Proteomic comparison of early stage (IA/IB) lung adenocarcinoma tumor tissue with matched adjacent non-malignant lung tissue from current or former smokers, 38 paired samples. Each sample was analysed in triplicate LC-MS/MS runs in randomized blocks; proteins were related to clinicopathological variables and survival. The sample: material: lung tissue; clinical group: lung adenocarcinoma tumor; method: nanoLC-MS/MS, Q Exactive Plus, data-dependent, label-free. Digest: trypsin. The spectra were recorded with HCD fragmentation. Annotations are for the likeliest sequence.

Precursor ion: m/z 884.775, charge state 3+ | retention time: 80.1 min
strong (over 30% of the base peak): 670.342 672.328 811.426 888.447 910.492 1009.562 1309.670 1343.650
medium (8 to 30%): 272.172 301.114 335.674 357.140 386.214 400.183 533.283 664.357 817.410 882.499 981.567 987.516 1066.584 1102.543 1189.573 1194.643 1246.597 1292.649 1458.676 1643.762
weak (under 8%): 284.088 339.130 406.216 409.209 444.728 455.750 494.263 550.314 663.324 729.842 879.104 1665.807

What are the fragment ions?
272.172: y2; 301.114: internal GQD; 335.674: y5^2; 357.140: internal DPGS; 386.214: y3; 400.183: internal VGQD; 406.216: b6^2; 409.209: y6^2; 444.728: y7^2; 455.750: b7^2; 494.263: y8^2; 533.283: y4; 550.314: b4; 663.324: y12-H2O^2; 664.357: b5; 670.342: y5; 672.328: y12^2; 729.842: y13^2; 811.426: b6; 817.410: y6; 879.104: precursor-NH3^3; 882.499: a7; 888.447: y7; 910.492: b7; 981.567: a8; 987.516: y8; 1009.562: b8; 1066.584: b9; 1102.543: y9; 1189.573: y10; 1194.643: b10; 1246.597: y11; 1292.649: b11-NH3; 1309.670: b11; 1343.650: y12; 1458.676: y13; 1643.762: y15; 1665.807: b15

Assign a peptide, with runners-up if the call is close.
RFFVNFVVGQDPGSDVAFHFNPR (confident, 99%)

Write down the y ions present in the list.
y2, y3, y4, y5, y6, y7, y8, y9, y10, y11, y12, y13 and y15.

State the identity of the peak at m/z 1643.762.
The identity of the m/z 1643.762 peak is y15: the last 15 residues (GQDPGSDVAFHFNPR), charge 1+.

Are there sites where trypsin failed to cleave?
Count: 1. Location: after R1.